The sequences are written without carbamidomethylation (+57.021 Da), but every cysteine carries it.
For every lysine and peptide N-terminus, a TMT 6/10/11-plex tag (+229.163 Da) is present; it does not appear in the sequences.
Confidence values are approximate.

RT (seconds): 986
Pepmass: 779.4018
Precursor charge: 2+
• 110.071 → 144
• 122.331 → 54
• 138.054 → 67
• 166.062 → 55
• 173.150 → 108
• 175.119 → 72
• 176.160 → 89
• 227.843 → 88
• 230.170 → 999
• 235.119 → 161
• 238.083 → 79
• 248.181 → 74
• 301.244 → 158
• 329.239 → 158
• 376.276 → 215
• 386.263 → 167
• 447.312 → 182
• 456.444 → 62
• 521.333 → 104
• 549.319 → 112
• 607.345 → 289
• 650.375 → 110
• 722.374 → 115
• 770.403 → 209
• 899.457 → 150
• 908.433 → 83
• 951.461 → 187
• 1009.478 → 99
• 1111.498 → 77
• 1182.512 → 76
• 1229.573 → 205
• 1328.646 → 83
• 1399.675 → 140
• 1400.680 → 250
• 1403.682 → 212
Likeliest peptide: VGYTGEDCAK, 0.99
Chemical formula: C61[13C]8H110N14[15N]2O22S
Calculated mass: 1556.7910 Da
Error: -1.3 ppm
Matched intensity: 65%
Precursor neutral mass: 1556.789 Da
Explained peaks: 376.28 y1; 447.31 y2; 607.35 y3; 722.37 y4; 908.43 y6; 1009.48 y7; 1229.57 y9; 329.24 b1; 386.26 b2; 549.32 b3; 650.38 b4; 951.46 b7; 1111.50 b8; 1182.51 b9; 301.24 a1; 521.33 a3; 770.40 precursor-H2O++; 230.17 whole tag

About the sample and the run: Sample from Homo sapiens. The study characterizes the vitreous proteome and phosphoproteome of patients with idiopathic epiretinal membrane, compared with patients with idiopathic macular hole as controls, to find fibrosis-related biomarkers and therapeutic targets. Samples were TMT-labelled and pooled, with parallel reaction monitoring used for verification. Experimental condition: material: vitreous humor. Proteolytic enzyme: trypsin. Spectra were acquired by HCD fragmentation; the instrument was Orbitrap Exploris 480.